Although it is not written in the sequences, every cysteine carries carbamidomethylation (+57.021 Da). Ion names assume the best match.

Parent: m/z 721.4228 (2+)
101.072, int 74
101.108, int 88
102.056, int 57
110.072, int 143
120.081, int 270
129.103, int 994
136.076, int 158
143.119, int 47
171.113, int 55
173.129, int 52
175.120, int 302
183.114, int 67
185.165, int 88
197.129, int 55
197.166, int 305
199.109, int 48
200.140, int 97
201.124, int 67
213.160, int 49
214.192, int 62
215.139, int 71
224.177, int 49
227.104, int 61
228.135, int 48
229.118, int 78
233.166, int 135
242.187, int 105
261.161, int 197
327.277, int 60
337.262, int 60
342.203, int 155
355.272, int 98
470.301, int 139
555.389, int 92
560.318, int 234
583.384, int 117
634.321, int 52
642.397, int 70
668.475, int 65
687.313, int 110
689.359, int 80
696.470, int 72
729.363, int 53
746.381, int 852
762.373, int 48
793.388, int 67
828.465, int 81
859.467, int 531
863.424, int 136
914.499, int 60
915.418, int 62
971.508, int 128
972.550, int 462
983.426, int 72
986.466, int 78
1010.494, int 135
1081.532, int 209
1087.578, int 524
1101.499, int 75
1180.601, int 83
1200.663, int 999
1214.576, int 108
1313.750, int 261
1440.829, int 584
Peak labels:
mz,ion
101.108,a1
102.056,immonium E
143.119,IG-CO internal
171.113,IG internal
175.120,y1
197.129,LT-H2O internal
201.124,LD-CO internal
214.192,a2
215.139,LT internal
224.177,b2-H2O
229.118,LD internal
242.187,b2
327.277,a3
337.262,b3-H2O
342.203,ILD internal
355.272,b3
470.301,b4
555.389,a5
560.318,y5
583.384,b5
668.475,a6
689.359,y6
696.470,b6
729.363,y7-NH3
746.381,y7
859.467,y8
972.550,y9
1087.578,y10
1200.663,y11
1313.750,y12
Sequence: KILDLIGEGLTNR
Match confidence: 0.99
Matched intensity: 54% | Neutral mass: 1440.831 Da | Residues whose order the peaks leave open: G9-N12

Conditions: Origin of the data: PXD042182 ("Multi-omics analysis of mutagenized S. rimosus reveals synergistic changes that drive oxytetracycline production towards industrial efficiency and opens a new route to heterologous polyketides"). The sample was sourced from Streptomyces rimosus subsp. rimosus. Recorded for this sample: material: cells. Peptides were generated by digestion with trypsin. The instrument used was Q Exactive HF. Charge deconvolution was applied to those fragments whose charge was readable.